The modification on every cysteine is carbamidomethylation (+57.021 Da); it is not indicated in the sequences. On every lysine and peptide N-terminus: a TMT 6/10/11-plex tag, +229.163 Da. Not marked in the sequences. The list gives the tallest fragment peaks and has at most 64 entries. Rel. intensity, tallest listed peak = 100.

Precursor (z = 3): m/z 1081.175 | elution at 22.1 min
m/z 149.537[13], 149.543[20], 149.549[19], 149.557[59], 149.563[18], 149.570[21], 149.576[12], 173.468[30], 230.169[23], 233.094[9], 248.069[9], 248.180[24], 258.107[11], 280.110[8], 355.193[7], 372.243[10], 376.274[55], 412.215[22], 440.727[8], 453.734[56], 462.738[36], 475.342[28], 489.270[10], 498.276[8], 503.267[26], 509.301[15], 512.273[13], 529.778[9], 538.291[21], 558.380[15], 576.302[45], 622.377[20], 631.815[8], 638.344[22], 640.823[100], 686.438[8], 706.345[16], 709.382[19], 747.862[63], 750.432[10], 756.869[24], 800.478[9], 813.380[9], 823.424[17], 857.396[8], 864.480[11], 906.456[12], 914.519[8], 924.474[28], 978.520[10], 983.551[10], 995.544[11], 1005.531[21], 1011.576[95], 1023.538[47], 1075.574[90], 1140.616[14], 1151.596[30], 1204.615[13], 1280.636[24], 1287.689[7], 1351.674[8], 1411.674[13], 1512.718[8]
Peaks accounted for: b10++ at 640.82; y7-CH4SO at 1011.58; y7 at 1075.57; b12-H2O++ at 747.86; b7-H2O++ at 453.73; y1 at 376.27; b8 at 1023.54; b9++ at 576.30; b7++ at 462.74; b9 at 1151.60; y2 at 475.34; b7 at 924.47; b8-H2O++ at 503.27; b12++ at 756.87; b10 at 1280.64; cleaved tag at 230.17; b4 at 638.34; b6++ at 412.22; y7++ at 538.29; b8-H2O at 1005.53; y3 at 622.38; b5 at 709.38; b6 at 823.42; b11++ at 706.35; b3 at 509.30; y3-CH4SO at 558.38; y8-CH4SO at 1140.62; y8 at 1204.62; b8++ at 512.27; b11 at 1411.67; b7-H2O at 906.46; y5 at 864.48; a8 at 995.54; internal QE at 258.11; b2 at 372.24; y6 at 978.52; y4 at 750.43; b13-H2O++ at 813.38; internal SC at 248.07; y5-CH4SO at 800.48; y7-NH3++ at 529.78; internal MT at 233.09; y9 at 1351.67; y4-CH4SO at 686.44; y6-CH4SO at 914.52; b10-H2O++ at 631.82; b12 at 1512.72; b14-NH3++ at 857.40; b5++ at 355.19; y9-CH4SO at 1287.69
Potential peptides:
1. AAHEANTVQEMTMSCFEPNNQM[+15.9949]VK | 99%
PTMs: oxidation on M22; Molecular formula: C129[13C]8H219N35[15N]2O45S4; Intensity explained: 82%; From protein: Tubulin alpha chain (CTHT_0015250, G0S1Y1); Location: 281-304

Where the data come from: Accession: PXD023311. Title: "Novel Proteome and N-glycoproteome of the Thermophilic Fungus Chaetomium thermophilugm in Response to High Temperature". This sample is of Thermochaetoides thermophila origin. Sample conditions: strain: CGMCC 3.17990; material: mycelium; medium: CCM medium; time: 3 days growth; temperature: 30, 50 and 55 °C mixed in one TMT set; fraction: 14. Digest: trypsin. Spectra were acquired by HCD fragmentation; the instrument was Q Exactive Plus.